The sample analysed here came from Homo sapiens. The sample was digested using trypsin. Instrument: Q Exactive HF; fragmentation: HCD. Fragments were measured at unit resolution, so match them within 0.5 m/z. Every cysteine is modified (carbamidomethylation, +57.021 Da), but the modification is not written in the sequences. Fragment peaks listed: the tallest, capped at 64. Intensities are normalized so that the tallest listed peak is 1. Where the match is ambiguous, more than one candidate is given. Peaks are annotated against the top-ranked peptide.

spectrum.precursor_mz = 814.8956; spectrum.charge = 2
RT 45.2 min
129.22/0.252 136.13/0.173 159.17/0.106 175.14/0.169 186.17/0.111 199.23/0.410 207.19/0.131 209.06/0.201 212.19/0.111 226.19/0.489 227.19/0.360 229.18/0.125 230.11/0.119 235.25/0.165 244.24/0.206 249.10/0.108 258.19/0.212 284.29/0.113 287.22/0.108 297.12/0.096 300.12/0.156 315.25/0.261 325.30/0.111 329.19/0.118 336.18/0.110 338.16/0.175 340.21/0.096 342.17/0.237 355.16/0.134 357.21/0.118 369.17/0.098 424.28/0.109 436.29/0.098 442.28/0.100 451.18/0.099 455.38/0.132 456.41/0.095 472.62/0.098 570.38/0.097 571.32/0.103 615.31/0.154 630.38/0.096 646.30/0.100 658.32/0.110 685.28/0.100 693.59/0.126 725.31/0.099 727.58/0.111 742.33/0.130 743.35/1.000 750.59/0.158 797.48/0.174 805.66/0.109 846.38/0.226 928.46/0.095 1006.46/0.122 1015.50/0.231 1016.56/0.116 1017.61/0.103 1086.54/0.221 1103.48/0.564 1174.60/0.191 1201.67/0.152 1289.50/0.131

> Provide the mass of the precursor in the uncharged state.
1627.777 Da, from (m/z − 1.00728) × 2.

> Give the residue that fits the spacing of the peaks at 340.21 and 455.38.
A residue mass of 115.03, that of aspartate (D), matches the observed gap of 115.17.

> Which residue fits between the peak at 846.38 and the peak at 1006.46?
gap=160.08; residue=cysteine (C) with carbamidomethylation; residue mass=160.03

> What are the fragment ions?
571.32: y5+; 846.38: y8+ +SGM; 1006.46: y9+ +C; 1103.48: y10+ +P; 1174.60: y11+ +A; 1289.50: y12+ +D; 340.21: b3+ +ILL; 455.38: b4+ +D; 212.19: y2-H2O+; 369.17: y3-NH3+; 685.28: y6-NH3+; 742.33: y7-NH3+; 209.06: b2-H2O+; 199.23: a2+

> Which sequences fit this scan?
{"ILLDAPCSGMGQRPN": 0.99}

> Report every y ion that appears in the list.
y5, y8, y9, y10, y11 and y12.

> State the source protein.
tRNA (cytosine(72)-C(5))-methyltransferase NSUN6 (NSUN6, Q8TEA1), residues 320 to 334.

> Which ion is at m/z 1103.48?
The ion observed at m/z 1103.48 is y10+. It represents the last 10 residues (PCSGMGQRPN), charge 1+.